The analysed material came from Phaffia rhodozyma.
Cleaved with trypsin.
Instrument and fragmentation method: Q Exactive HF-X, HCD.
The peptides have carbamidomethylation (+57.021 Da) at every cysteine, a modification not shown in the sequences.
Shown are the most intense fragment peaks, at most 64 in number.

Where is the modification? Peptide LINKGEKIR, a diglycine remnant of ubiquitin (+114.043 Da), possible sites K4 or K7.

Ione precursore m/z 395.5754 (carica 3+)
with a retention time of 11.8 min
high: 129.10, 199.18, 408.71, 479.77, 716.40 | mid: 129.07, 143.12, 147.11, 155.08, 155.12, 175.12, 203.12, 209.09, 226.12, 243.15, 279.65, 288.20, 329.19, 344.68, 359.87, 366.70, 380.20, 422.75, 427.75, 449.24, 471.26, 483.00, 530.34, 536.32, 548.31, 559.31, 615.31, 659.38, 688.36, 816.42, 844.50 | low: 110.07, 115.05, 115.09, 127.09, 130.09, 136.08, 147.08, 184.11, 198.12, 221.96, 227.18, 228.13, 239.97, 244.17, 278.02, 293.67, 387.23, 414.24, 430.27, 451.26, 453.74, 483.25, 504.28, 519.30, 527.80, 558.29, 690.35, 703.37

The modification resides on K7; written in full, LINKGEK(gg)IR. y3+ at 530.34, y4+ at 659.38 and y5+ at 716.40: consistent with K7, not with K4.

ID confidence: 0.99
Peak annotations: y1+ at 175.12, y2+ at 288.20, y3+ at 530.34, y4+ at 659.38, y5+ at 716.40, y6+ at 844.50, y6++ at 422.75, y7++ at 479.77, y8++ at 536.32, b2+ at 227.18, y6-NH3++ at 414.24, y7-NH3++ at 471.26, y8-NH3++ at 527.80, a2+ at 199.18